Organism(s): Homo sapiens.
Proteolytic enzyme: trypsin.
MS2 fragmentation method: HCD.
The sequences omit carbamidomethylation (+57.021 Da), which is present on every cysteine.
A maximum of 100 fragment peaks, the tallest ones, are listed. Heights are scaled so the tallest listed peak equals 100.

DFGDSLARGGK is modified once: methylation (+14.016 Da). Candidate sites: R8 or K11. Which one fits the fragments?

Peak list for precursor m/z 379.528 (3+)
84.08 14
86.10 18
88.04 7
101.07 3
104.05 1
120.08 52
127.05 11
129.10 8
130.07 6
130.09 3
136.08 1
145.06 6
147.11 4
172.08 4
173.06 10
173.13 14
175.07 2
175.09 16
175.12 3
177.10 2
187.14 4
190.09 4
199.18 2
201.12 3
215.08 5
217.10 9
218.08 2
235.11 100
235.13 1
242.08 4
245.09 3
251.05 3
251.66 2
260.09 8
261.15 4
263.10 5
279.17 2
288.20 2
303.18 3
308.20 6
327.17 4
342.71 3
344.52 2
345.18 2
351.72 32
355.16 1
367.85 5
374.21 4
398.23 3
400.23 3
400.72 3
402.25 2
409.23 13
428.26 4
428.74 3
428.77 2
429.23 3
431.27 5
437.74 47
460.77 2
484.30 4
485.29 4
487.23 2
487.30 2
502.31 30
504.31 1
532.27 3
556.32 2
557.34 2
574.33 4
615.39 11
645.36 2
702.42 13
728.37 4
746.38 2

Agreement with y1+ at 147.11 and y3+ at 261.15 is found for R8 but not for K11. Site: R8. Peptide: DFGDSLAR(me)GGK.

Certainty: near certain, 99%
Labelled peaks:
ion	m/z
y1+	147.11
y3+	261.15
y4+	431.27
y5+	502.31
y5++	251.66
y6+	615.39
y6++	308.20
y7+	702.42
y7++	351.72
y8++	409.23
y9++	437.74
b2+	263.10
y1-H2O+	129.10
y1-NH3+	130.09
y7-H2O++	342.71
y8-H2O++	400.23
y8-NH3++	400.72
y9-H2O++	428.74
b2-H2O+	245.09
a1+	88.04
a2+	235.11
int. GD-CO	145.06
int. GD	173.06
int. SL-CO	173.13
int. SL	201.12
int. GDS-H2O	242.08
int. GDS	260.09
immonium K-NH3	84.08
immonium L/I	86.10
immonium F	120.08